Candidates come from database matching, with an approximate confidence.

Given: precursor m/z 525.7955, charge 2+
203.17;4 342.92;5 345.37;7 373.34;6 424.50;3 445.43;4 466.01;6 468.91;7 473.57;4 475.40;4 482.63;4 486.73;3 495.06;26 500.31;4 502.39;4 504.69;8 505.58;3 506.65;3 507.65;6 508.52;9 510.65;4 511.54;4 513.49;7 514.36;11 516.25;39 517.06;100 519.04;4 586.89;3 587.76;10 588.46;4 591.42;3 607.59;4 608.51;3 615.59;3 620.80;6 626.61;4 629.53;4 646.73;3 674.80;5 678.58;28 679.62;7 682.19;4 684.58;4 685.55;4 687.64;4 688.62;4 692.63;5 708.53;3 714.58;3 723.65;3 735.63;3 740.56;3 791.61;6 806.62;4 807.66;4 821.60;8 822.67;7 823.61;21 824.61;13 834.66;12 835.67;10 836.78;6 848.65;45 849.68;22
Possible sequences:
1. TTGIADVVFK: 95%
Modified residues: none
Chemical formula: C48H79N11O15
Theoretical neutral mass: 1049.5757 Da
Precursor mass error: +0.7 ppm
Share of listed intensity explained: 40%
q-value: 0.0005
Precursor neutral mass: 1049.576 Da
Order not shown by the fragments: D6-K10
Peaks accounted for:
b2 203.17
a4 345.37
b4 373.34
precursor-H2O++ 517.06
y5 607.59
y6 678.58
y6 M+1 679.62
y7 791.61
y8 848.65
y8 M+1 849.68

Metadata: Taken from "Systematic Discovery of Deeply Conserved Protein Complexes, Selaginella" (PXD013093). Sampled organism(s): Selaginella moellendorffii. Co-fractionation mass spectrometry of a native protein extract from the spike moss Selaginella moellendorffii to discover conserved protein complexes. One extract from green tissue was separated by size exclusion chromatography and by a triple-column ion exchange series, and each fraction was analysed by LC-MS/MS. The peptides result from digestion with trypsin. Instrument | Orbitrap Fusion Lumos. Fragment tolerance: 0.5 m/z.